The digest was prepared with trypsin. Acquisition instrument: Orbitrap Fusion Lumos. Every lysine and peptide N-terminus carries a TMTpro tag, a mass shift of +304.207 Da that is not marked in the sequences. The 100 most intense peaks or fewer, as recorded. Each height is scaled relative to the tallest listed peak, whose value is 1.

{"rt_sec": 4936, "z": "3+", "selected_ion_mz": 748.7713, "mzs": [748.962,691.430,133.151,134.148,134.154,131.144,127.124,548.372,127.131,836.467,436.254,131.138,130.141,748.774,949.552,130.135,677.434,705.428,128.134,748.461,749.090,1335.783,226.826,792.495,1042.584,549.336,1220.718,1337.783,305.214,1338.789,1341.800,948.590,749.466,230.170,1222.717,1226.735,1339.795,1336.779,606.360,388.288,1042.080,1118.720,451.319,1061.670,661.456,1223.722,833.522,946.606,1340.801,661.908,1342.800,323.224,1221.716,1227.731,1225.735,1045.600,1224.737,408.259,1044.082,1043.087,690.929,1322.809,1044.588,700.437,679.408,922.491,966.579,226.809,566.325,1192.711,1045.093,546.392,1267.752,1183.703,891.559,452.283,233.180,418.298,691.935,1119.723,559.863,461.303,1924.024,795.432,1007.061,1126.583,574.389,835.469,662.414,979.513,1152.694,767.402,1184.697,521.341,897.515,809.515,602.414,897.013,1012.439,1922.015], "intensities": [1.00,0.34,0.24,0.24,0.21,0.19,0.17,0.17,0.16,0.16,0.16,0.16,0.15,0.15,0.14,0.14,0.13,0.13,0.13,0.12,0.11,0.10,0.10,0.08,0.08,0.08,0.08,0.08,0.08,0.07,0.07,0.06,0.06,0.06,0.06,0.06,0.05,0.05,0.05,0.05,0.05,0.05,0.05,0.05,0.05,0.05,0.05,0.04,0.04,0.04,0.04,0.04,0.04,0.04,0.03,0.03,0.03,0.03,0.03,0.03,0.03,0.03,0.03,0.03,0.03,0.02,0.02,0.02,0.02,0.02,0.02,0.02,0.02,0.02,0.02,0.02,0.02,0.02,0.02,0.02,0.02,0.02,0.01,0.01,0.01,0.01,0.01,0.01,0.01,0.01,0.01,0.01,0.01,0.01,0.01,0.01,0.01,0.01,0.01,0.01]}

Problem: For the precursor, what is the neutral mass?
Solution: (m/z − 1.00728) × 3 = 2243.292 Da.

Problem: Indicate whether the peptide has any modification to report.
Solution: Modifications to report: none.

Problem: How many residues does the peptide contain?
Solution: Peptide length = 14 residues.

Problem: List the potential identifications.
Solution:
  FNLQDGFPLVTTKR, probability 99%

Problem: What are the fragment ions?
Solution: y4 809.52 | y7 1118.72 | y7++ 559.86 | y9 1322.81 | y9++ 661.91 | y13++ 897.01 | b1 452.28 | b2 566.33 | b3 679.41 | b5 922.49 | b6 979.51 | b7 1126.58 | y4-NH3 792.50 | y5-NH3 891.56 | parent+++ 748.77 | intact tag 305.21 | tag reporter 127.12 | tag reporter 127.13 | tag reporter 128.13 | tag reporter 130.14 | tag reporter 130.14 | tag reporter 131.14 | tag reporter 131.14 | tag reporter 133.15 | tag reporter 134.15 | tag reporter 134.15 | y9++ iso1 662.41 | y13++ iso1 897.52 | y7 iso1 1119.72
Probable co-eluting peptide: MIGVMIKP (2+), giving y2 548.37 | b2 549.34 | b3 606.36 | y3 661.46 | b4 705.43 | b5 836.47 | y6 948.59 | b6 949.55 | y7 1061.67